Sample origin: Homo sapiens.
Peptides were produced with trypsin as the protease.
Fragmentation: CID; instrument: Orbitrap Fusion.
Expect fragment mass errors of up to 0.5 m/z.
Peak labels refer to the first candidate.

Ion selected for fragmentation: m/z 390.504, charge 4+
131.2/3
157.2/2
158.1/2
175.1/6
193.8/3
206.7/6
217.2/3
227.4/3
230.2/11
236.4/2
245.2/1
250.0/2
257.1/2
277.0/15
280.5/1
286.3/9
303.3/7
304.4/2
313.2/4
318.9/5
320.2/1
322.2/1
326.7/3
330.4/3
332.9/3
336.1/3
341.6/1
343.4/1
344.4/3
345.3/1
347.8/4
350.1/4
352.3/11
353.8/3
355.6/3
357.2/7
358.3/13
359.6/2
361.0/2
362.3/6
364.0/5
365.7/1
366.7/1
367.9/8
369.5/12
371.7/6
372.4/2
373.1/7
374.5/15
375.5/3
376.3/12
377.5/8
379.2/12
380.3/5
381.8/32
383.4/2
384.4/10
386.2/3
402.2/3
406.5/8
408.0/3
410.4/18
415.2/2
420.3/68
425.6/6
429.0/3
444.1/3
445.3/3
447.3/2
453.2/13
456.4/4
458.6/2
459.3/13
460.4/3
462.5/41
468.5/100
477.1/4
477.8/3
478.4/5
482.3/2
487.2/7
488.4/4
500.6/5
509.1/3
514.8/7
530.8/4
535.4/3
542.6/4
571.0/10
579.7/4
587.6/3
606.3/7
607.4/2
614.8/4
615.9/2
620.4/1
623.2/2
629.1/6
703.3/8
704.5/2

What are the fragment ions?
- y1, 175.1
- y3, 402.2
- y4, 459.3
- y4++, 230.2
- y5, 606.3
- y6, 703.3
- y6++, 352.3
- b8+++, 462.5
- b4-H2O++, 468.5
- a1, 358.3
- y4 isotope, 460.4
- y5 isotope, 607.4

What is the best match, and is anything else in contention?
[+229.1629]-RLK[+229.1629]PFGVQR (98%)